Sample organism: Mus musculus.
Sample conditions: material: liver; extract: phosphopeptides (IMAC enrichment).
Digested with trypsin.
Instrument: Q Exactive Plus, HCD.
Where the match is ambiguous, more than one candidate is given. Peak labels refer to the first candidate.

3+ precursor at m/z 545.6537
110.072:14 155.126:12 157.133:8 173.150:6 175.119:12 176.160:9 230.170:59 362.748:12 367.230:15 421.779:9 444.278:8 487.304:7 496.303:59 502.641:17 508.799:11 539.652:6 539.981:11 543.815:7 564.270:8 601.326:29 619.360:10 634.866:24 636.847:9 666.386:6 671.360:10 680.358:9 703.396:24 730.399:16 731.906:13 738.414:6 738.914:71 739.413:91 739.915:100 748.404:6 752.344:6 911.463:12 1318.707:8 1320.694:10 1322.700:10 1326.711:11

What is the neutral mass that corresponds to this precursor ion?
1633.939 Da, which is the difference m/z − 1.00728 multiplied by 3.

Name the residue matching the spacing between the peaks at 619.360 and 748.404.
The distance between the peaks is 129.044, which fits the residue mass of glutamate (E), 129.043.

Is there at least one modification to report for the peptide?
Yes. The peptide carries the following: a TMT 6/10/11-plex tag on the N-terminus, a TMT 6/10/11-plex tag on K2 and a TMT 6/10/11-plex tag on K6.

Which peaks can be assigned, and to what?
y3 619.360, y4 748.404, y5 911.463, y6(2+) 634.866, b1 367.230, b2(2+) 362.748, b3(2+) 444.278, b4(2+) 508.799, y2-H2O 487.304, y4-H2O 730.399, parent-H2O(3+) 539.652, parent-NH3(3+) 539.981, immonium H 110.072, tag ion 230.170

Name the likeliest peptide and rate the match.
* [+229.1629]-HK[+229.1629]YENK[+229.1629]E	99%

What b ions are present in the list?
b1, b2, b3 and b4.

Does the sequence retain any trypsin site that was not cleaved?
Count: 2. Location: after K2 and K6.

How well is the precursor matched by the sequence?
Against the calculated m/z of 545.6538, the error is -0.2 ppm.